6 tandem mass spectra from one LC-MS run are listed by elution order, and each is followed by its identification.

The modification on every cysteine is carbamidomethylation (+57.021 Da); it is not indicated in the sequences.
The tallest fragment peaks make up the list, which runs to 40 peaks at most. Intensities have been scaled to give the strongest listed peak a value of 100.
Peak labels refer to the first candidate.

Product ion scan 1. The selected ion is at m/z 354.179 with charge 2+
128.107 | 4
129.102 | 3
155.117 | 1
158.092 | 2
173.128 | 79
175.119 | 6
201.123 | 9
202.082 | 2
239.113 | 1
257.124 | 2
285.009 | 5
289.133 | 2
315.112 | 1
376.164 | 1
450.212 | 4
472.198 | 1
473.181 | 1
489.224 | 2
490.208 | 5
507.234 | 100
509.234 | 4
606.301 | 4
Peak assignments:
158.092,y1-NH3
173.128,a2
175.119,y1
201.123,b2
202.082,int. GGS
289.133,y2-NH3
376.164,y3-NH3
450.212,y4
489.224,y5-H2O
490.208,y5-NH3
507.234,y5
606.301,y6
Proposed sequence: TVGGSMR (very strong)
Modifications: none | Elemental formula: C27H50N10O10S | Calculated monoisotopic mass: 706.3432 Da | Source protein: F-box only protein 42 (FBXO42, Q6P3S6) | Measured neutral mass: 706.343 Da

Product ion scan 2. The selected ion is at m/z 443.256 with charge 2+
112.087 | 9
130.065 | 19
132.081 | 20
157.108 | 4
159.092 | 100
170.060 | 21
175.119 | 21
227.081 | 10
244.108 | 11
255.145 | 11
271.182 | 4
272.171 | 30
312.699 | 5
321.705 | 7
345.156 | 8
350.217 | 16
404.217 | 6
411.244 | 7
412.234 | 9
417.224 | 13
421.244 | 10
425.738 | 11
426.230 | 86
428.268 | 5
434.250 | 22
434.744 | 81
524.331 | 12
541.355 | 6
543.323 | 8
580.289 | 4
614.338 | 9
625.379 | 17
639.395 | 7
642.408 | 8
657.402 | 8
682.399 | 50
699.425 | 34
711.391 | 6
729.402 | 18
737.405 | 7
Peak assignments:
112.087,imm(R-NH3)
157.108,y1-H2O
159.092,imm(W)
175.119,y1
244.108,b2
255.145,y2-NH3
271.182,y4 2+
272.171,y2
312.699,y5-H2O 2+
321.705,y5 2+
345.156,b3
350.217,y6 2+
411.244,y3-NH3
428.268,y3
434.250,precursor-H2O 2+
434.744,precursor-NH3 2+
524.331,y4-NH3
541.355,y4
614.338,b5
625.379,y5-NH3
642.408,y5
682.399,y6-NH3
699.425,y6
711.391,b6
Proposed sequence: WGTLRPR (very strong)
Modifications: none | Elemental formula: C40H64N14O9 | Calculated monoisotopic mass: 884.4981 Da | Source protein: F-box only protein 42 (FBXO42, Q6P3S6) | Measured neutral mass: 884.497 Da

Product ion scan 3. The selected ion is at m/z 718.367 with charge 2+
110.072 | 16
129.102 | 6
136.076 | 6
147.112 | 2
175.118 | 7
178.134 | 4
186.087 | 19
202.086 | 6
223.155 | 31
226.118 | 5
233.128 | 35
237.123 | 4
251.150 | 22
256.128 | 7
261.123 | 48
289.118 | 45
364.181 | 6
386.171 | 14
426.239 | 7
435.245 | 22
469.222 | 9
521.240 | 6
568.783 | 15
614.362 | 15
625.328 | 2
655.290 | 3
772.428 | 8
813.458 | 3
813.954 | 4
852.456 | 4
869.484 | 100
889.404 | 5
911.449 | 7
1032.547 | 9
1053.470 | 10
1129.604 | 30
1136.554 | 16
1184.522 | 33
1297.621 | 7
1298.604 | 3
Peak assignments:
136.076,imm(Y)
175.118,y1
233.128,int. YP-CO
256.128,int. PGT
261.123,int. YP
289.118,b2-H2O
386.171,b3-H2O
426.239,y8-H2O 2+
435.245,y8 2+
521.240,int. YPYP
614.362,y5
772.428,y7
852.456,y8-NH3
869.484,y8
1032.547,y9
1129.604,y10
Proposed sequence: (ac)-TYPYPGTPITQR (very strong)
Modifications: acetylation on the N-terminus | Elemental formula: C66H98N16O20 | Calculated monoisotopic mass: 1434.7143 Da | Source protein: F-box only protein 42 (FBXO42, Q6P3S6) | Measured neutral mass: 1434.719 Da

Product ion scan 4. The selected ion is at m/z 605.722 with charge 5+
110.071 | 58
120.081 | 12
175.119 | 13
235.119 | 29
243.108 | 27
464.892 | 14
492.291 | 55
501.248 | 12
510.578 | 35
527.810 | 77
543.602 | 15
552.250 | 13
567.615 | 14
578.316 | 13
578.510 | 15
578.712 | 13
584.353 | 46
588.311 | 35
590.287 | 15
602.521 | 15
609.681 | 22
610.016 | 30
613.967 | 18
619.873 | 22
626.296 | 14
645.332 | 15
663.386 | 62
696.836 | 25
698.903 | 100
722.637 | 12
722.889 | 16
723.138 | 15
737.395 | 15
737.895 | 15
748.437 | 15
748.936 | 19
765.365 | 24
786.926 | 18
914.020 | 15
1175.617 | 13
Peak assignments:
110.071,imm(H)
175.119,y1
235.119,b2
464.892,b13 3+
492.291,y10 2+
510.578,b14 3+
527.810,y11 2+
543.602,b15 3+
584.353,y12 2+
609.681,y19 3+
610.016,y19 3+ 13C
619.873,y13 2+
663.386,y14 2+
696.836,b13 2+
698.903,y15 2+
748.437,y16 2+
748.936,y16 2+ 13C
765.365,b14 2+
914.020,y19 2+
Proposed sequence: HPPEQTNGVHTPPHVASALAGAVSPGALRR (strong)
Modifications: none | Elemental formula: C131H210N44O39 | Calculated monoisotopic mass: 3023.5802 Da | Source protein: F-box only protein 42 (FBXO42, Q6P3S6) | Measured neutral mass: 3023.574 Da

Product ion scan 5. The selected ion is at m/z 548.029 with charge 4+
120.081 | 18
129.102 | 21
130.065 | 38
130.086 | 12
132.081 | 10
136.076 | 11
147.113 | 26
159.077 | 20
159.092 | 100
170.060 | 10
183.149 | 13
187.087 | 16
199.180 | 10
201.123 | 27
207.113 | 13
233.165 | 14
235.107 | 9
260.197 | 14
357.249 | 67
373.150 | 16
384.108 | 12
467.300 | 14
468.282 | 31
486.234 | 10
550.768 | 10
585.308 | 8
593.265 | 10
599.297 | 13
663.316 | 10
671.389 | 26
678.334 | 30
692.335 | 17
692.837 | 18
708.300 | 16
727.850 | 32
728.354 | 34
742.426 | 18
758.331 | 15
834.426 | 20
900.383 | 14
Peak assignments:
129.102,y1-H2O
130.086,y1-NH3
147.113,y1
159.077,a2
159.092,imm(W)
260.197,y2
357.249,y3
373.150,b3
467.300,y4-H2O
468.282,y4-NH3
486.234,b4
585.308,y10 2+
671.389,y5
742.426,y6
Proposed sequence: DAWLLHM(ox)HSGPWAWQPLK (strong)
Modifications: oxidation on M7 | Elemental formula: C104H145N27O24S | Calculated monoisotopic mass: 2188.0677 Da | Source protein: F-box only protein 42 (FBXO42, Q6P3S6) | Measured neutral mass: 2188.087 Da

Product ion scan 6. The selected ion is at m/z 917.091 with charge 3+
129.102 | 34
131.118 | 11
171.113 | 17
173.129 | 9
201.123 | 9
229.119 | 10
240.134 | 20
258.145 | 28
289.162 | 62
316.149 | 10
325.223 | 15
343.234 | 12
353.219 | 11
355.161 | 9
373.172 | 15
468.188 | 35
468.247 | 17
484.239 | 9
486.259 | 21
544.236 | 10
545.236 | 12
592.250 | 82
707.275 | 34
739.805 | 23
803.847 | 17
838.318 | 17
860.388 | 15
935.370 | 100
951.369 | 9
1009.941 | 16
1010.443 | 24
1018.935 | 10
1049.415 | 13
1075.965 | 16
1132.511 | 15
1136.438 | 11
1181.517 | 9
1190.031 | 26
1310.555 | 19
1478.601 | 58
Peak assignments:
171.113,b2
173.129,int. SI-CO
201.123,int. SI
229.119,int. ID
240.134,b3-H2O
258.145,b3
289.162,y2
316.149,int. SID
353.219,b4-H2O
373.172,int. GSID
468.188,y8 2+
468.247,b5-H2O
486.259,b5
544.236,int. PASSSN
545.236,int. DLNW(ox)
592.250,y5
707.275,y6
739.805,y14 2+
803.847,y15 2+
838.318,y7
860.388,y16 2+
935.370,y8
1009.941,y18-H2O 2+
1010.443,y18-H2O 2+ 13C
1018.935,y18 2+
1049.415,y9
1075.965,y19 2+
1132.511,y20 2+
1136.438,y10
1181.517,y21-NH3 2+
1190.031,y21 2+
1478.601,y14
Proposed sequence: LGSIDLNW(ox)DLKPASSSNPMDGMDNR (very strong)
Modifications: oxidation on W8 | Elemental formula: C114H181N33O42S2 | Calculated monoisotopic mass: 2748.2483 Da | Source protein: F-box only protein 42 (FBXO42, Q6P3S6) | Measured neutral mass: 2748.251 Da

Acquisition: Sample from Homo sapiens. Enzyme used for proteolysis: trypsin. Fragmentation | HCD.